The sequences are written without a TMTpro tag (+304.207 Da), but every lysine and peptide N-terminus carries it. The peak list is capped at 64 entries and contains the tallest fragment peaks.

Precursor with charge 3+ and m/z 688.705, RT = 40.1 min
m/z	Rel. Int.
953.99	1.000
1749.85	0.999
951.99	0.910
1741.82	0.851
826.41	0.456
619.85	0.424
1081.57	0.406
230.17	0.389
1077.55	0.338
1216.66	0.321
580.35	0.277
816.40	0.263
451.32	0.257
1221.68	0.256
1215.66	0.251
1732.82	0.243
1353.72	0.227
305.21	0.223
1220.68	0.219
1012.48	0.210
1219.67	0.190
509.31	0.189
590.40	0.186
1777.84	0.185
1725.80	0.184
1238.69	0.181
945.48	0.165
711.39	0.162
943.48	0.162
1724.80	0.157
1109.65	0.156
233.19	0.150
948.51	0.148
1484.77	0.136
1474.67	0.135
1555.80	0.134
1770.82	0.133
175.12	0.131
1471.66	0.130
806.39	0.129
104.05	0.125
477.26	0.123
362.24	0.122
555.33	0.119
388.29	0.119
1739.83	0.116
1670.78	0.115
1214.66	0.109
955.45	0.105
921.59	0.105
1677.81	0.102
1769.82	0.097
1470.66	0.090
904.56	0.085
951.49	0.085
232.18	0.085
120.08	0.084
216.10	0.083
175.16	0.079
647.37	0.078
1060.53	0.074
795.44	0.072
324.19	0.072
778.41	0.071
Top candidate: GFAMDEGMSQVRK (99%)
Modifications: only the fixed ones
Chemical formula: C76[13C]14H148N20[15N]4O26S2
Share of listed intensity explained: 32%
Cleavages seen: 9 of 12
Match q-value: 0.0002
Measured neutral mass: 2063.093 Da
Residues whose order the peaks leave open: S9-R12
Matched peaks: 104.05 imm. M; 120.08 imm. F; 305.21 tag ion; 362.24 b1; 451.32 y1; 509.31 b2; 555.33 y7²⁺; 580.35 b3; 590.40 y2-NH3; 619.85 y8²⁺; 711.39 b4; 778.41 y11²⁺; 826.41 b5; 904.56 y5-NH3; 921.59 y5; 955.45 b6; 1012.48 b7; 1109.65 y7; 1220.68 y8-H2O; 1221.68 y8-NH3; 1238.69 y8; 1353.72 y9; 1484.77 y10; 1555.80 y11

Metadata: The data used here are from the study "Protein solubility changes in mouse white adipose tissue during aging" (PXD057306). Source species: Mus musculus. The proteins were cleaved with trypsin. Instrument = Q Exactive HF; fragmentation = HCD.